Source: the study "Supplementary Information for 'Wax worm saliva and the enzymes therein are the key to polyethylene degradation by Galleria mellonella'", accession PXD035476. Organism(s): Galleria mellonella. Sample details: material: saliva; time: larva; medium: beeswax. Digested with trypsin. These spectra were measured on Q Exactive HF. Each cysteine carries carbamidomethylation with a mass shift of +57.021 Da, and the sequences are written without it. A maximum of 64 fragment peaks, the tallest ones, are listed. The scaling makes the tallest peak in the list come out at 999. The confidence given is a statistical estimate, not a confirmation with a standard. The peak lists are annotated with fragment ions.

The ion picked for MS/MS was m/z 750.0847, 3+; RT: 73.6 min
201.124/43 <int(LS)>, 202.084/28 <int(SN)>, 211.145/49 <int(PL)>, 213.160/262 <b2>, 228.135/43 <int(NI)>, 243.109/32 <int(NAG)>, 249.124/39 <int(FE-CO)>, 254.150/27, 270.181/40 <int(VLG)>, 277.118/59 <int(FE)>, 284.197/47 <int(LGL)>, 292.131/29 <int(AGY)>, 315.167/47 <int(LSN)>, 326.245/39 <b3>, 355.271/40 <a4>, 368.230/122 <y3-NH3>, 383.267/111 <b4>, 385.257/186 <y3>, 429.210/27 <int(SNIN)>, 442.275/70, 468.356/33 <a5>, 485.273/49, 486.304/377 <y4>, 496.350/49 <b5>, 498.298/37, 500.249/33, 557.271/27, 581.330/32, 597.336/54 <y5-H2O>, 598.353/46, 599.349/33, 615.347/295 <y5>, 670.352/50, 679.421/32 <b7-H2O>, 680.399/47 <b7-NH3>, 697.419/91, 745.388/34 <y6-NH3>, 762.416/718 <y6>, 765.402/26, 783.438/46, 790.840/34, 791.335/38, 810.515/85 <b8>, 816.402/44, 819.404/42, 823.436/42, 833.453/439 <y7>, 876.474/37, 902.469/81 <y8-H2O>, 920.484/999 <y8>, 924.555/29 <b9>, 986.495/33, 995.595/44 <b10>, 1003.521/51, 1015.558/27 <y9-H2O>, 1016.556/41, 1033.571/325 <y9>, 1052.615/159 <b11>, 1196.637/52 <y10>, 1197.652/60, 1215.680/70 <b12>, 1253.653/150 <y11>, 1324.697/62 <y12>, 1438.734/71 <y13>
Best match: IVLGLSNINAGYLSAFETPLR (99%)
Mods: none | Mass error: +2.6 ppm | Matched intensity: 85% | Bond coverage: 15 of 20